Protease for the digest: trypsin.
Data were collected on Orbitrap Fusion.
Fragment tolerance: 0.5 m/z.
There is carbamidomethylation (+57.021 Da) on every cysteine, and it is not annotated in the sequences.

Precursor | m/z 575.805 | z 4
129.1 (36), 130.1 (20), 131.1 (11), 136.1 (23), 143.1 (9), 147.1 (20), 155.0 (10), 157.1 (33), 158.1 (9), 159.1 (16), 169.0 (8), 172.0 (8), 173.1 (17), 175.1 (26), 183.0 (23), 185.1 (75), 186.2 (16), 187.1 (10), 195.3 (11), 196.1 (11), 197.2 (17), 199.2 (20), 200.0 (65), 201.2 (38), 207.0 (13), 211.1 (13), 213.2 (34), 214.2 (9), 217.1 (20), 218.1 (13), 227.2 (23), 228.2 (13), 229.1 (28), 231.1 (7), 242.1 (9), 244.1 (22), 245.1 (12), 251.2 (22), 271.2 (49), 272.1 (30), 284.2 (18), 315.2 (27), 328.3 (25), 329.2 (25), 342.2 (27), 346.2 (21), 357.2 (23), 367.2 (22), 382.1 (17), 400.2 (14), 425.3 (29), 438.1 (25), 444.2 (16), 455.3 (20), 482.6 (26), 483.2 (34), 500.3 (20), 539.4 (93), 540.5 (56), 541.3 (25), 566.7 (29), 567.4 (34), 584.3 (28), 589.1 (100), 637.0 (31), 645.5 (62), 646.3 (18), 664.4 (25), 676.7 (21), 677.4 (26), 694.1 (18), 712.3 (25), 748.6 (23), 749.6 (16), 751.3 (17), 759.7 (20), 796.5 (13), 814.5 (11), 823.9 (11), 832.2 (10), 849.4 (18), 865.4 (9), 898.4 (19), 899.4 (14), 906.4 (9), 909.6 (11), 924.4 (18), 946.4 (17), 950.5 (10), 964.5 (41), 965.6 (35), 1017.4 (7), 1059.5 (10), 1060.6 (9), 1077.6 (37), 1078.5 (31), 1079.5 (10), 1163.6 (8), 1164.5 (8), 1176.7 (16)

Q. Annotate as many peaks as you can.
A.
147.1: y_1 +K
346.2: y_3 +QA
483.2: y_4 +H
677.4: y_6 +HG
849.4: y_8 +TA
964.5: y_9 +D
1077.6: y_10 +I
539.4: y_10++
1176.7: y_11 +V
589.1: y_11++
645.5: y_12++ +L
759.7: y_14++ +DL
200.0: b_2 +AQ
271.2: b_3 +A
455.3: b_5 +LA
584.3: b_6 +E
712.3: b_8 +AG
898.4: b_10 +AD
909.6: b_19++
129.1: y_1-H2O
946.4: y_9-H2O
367.2: b_4-NH3
172.0: a_2
899.4: b_10 13C
1078.5: y_10 13C

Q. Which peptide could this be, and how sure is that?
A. AQALAEAGADLLVIDTAHGHQAK (confidence 99%)

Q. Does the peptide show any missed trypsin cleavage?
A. None.

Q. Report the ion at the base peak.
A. Assignment for m/z 589.1: y_11++, i.e. the last 11 residues (VIDTAHGHQAK), charge 2+.

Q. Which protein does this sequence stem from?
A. GMP reductase (guaB1, A0QYE8), residues 231 to 253.

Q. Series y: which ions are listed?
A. y1, y3, y4, y6, y8, y9, y10, y11, y12 and y14.